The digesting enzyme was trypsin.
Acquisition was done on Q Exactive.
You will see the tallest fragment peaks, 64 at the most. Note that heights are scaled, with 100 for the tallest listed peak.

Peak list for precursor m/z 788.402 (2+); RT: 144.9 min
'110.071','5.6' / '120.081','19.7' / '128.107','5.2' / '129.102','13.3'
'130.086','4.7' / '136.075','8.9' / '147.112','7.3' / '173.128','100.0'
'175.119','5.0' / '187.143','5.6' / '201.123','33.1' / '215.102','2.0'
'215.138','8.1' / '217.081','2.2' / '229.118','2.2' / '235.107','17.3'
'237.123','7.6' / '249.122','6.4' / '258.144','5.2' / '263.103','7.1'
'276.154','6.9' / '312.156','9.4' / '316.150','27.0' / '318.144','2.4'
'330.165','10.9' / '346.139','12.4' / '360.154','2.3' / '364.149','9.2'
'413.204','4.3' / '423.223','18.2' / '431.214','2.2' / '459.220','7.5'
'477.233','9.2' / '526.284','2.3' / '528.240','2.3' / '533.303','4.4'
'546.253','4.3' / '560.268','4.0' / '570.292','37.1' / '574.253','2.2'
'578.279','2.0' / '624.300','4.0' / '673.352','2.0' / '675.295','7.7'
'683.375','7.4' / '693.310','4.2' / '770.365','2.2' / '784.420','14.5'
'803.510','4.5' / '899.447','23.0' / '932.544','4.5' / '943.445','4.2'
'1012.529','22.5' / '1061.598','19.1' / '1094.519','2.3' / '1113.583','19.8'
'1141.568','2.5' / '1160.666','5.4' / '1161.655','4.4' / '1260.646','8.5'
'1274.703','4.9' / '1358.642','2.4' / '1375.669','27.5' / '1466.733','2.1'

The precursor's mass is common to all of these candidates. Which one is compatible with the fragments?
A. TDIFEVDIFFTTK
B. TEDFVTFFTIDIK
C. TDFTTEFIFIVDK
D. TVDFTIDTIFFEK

It is D, TVDFTIDTIFFEK.

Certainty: secure
Fragment annotation:
120.081  imm F
129.102  y(1)-H2O
130.086  y(1)-NH3
147.112  y(1)
173.128  a(2)
187.143  int TI-CO
201.123  b(2)
215.102  int VD
215.138  int TI
217.081  int DT
229.118  int ID
235.107  int DF-CO
249.122  int FT
258.144  y(2)-H2O
263.103  int DF
276.154  y(2)
312.156  int TID-H2O
316.150  b(3)
330.165  int TID
346.139  int DFT-H2O
364.149  int DFT
423.223  y(3)
431.214  int TIDT
477.233  int DFTI
546.253  b(5)-H2O
570.292  y(4)
683.375  y(5)
784.420  y(6)
899.447  y(7)
1012.529  y(8)
1113.583  y(9)
1260.646  y(10)
1358.642  y(11)-NH3
1375.669  y(11)